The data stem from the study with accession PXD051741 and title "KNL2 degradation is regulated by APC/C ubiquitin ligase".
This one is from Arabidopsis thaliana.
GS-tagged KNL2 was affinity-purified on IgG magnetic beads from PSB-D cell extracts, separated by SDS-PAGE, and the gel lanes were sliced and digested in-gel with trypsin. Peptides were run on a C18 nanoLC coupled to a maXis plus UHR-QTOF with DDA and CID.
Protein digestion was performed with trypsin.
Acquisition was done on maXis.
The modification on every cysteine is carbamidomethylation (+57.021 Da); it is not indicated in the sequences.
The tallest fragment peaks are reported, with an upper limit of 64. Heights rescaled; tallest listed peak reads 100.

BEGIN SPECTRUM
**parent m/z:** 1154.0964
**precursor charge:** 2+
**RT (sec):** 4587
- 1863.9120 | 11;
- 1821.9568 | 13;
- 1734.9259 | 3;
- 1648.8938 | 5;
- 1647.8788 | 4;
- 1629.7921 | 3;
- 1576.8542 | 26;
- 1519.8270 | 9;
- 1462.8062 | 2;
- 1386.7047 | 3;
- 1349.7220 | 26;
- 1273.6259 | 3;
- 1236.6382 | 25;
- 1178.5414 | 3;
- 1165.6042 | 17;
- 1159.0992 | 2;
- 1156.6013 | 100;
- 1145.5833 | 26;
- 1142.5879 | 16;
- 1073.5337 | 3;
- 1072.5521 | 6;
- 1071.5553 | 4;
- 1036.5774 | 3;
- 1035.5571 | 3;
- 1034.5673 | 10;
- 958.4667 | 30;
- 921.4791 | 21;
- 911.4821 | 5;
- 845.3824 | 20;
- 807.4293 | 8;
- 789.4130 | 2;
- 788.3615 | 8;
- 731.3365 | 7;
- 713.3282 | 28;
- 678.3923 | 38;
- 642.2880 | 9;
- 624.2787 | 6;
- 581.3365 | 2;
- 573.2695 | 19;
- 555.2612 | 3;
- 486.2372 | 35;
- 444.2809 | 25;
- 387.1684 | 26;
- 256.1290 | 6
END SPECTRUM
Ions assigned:
444.2809  y4
581.3365  y5 +H
678.3923  y6 +P
807.4293  y7 +E
921.4791  y8 +N
1034.5673  y9 +L
1165.6042  y10 +M
1236.6382  y11 +A
1349.7220  y12 +L
1462.8062  y13 +L
1519.8270  y14 +G
1576.8542  y15 +G
1647.8788  y16 +A
1734.9259  y17 +S
1821.9568  y18 +S
911.4821  y18^2+
256.1290  b3 +[Acetyl]-AAA
387.1684  b4 +M
486.2372  b5 +V
573.2695  b6 +S
731.3365  b8 +SA
788.3615  b9 +G
845.3824  b10 +G
958.4667  b11 +L
1071.5553  b12 +L
1142.5879  b13 +A
1273.6259  b14 +M
1386.7047  b15 +L
1629.7921  b17 +NE
1863.9120  b19 +PH
555.2612  b6-H2O
642.2880  b7-H2O
713.3282  b8-H2O
1145.5833  p-NH3^2+
1648.8938  y16 iso1
Assignment: [Acetyl]-AAAMVSSAGGLLAMLNEPHPSLK
Probability correct: 99%
Elemental formula: C100H167N27O31S2 | Monoisotopic mass: 2306.1763 Da | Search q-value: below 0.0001 | Precursor neutral mass: 2306.178 Da | Order taken from the database: A1-A3, P20-K23